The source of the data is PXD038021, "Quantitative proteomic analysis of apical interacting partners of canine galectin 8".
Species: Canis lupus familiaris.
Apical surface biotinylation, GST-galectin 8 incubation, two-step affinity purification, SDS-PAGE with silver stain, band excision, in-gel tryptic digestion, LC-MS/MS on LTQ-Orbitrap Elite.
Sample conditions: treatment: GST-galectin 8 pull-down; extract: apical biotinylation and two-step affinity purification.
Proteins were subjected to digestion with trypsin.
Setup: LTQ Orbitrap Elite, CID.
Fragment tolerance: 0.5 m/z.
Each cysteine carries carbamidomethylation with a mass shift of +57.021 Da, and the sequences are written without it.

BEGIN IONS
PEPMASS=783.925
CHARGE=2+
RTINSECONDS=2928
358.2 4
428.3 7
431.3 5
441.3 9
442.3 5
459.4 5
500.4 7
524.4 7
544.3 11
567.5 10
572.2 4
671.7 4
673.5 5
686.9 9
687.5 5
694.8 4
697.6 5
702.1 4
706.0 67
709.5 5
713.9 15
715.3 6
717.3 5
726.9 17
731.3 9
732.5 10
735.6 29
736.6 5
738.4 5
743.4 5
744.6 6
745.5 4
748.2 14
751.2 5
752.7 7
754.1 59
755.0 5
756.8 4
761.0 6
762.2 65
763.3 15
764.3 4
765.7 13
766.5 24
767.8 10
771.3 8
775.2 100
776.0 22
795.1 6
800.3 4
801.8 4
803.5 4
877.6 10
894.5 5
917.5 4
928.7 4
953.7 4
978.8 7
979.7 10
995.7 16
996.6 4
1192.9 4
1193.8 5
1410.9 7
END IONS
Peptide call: PPYTITYFPVRGR
Certainty: 0.99
Theoretical neutral mass: 1565.8354 Da; Cleavages seen: 7 of 12; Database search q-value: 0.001; Neutral mass: 1565.835 Da
Interpreted peaks: 358.2 b3, 431.3 a4, 441.3 b4-H2O, 459.4 b4, 544.3 a5, 567.5 y5-NH3, 572.2 b5, 673.5 b6, 686.9 y11++, 731.3 y6, 735.6 y12++, 775.2 p-H2O++, 877.6 y7-NH3, 894.5 y7, 995.7 y8, 996.6 y8 isotope